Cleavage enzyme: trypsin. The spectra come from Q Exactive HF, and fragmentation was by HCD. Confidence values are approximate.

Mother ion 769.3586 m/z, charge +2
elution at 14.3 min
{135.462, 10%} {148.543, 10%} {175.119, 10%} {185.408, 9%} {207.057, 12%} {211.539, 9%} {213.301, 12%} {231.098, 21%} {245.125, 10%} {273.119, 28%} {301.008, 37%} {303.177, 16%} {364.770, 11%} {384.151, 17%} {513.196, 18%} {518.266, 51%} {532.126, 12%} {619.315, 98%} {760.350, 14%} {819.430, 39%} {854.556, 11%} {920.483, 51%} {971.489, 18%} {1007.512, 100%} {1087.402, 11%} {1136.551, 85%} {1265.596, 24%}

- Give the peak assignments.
  175.119 -> y(1), 231.098 -> internal-TE, 245.125 -> a(3), 273.119 -> b(3), 303.177 -> y(3), 384.151 -> b(4)-H2O, 513.196 -> b(5)-H2O, 518.266 -> y(6), 619.315 -> y(7), 760.350 -> prec-H2O++, 819.430 -> y(8), 920.483 -> y(9), 1007.512 -> y(10), 1136.551 -> y(11), 1265.596 -> y(12)

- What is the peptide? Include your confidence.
  GNTEESTK[Lactyl]TGSAGAR, 90%

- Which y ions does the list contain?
  y1, y3, y6, y7, y8, y9, y10, y11 and y12.

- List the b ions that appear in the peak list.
  b3.

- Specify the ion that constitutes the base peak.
  The m/z 1007.512 peak is y(10), meaning the last 10 residues (STKTGSAGAR), charge 1+.